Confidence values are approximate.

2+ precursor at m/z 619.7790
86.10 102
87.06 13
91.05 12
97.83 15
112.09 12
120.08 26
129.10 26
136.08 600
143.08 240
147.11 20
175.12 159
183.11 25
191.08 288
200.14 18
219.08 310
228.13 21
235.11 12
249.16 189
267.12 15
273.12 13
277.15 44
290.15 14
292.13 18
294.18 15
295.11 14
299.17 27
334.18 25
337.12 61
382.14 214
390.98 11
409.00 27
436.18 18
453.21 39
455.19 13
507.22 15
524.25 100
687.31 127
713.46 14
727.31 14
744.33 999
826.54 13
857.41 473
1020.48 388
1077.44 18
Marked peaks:
175.12: y1 +R
290.15: y2 +D
453.21: y3 +Y
524.25: y4 +A
687.31: y5 +Y
744.33: y6 +G
857.41: y7 +I
1020.48: y8 +Y
219.08: b2 +SM
382.14: b3 +Y
273.12: y2-NH3
436.18: y3-NH3
507.22: y4-NH3
727.31: y6-NH3
191.08: a2
235.11: internal YA
249.16: internal YI-CO
267.12: internal MY-CO
277.15: internal YI
292.13: internal GYA
295.11: internal MY
334.18: internal YIG
455.19: internal GYAY
86.10: imm(L/I)
112.09: imm(R-NH3)
136.08: imm(Y)
Possible identities: {"SMYIGYAYDR": 0.99}
Molecular formula: C56H79N13O17S
Monoisotopic mass: 1237.5438 Da
Matched intensity: 88%
Backbone bonds with an ion: 8 of 9
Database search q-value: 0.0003
Protein's organism: Flavobacterium johnsoniae
Precursor neutral mass: 1237.543 Da
Order taken from the database: S1-M2

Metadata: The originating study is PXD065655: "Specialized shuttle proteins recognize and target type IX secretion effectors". The sample was prepared from Flavobacterium johnsoniae. Conditions of this sample: strain: CJ1827 (streptomycin-resistant derivative of ATCC 17061); material: cell lysate; medium: Casitone Yeast Extract (CYE); extract: anti-GFP co-immunoprecipitation after DSSO cross-linking. The protein sample was treated with trypsin for digestion. The instrument used was Q Exactive Plus. Fragment peaks have been charge-reduced to 1+ wherever their charge could be determined.